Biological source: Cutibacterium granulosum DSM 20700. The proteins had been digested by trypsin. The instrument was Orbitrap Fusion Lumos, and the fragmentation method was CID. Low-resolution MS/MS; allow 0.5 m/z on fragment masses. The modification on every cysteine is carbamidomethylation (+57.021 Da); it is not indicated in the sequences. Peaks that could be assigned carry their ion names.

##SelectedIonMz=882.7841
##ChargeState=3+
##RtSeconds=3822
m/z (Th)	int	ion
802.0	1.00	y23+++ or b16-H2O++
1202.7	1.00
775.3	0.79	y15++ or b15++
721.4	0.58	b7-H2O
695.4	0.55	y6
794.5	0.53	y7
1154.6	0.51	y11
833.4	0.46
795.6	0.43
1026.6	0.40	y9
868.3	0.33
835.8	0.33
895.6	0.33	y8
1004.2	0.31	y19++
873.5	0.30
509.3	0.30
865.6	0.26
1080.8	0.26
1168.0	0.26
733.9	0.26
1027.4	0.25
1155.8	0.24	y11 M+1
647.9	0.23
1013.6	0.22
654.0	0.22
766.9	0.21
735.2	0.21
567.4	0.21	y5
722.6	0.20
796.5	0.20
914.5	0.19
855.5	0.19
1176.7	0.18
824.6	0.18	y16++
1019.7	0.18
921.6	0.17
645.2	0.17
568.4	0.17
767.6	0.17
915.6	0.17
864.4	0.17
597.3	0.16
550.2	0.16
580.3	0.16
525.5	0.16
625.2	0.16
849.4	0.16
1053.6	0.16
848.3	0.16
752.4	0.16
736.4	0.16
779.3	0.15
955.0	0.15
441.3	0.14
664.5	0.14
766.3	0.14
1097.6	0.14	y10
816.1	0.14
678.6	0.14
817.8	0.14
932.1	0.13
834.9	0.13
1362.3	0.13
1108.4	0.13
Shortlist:
1. ENPGQNVFLVGHSLGAMTVQSYGIK 90%
Elemental formula: C117H184N32O36S | Theoretical neutral mass: 2645.3272 Da | Explained intensity: 34% | Neutral mass: 2645.330 Da | Stretches of unproven order: E1-N6, V7-L9, V10-L14, S21-K25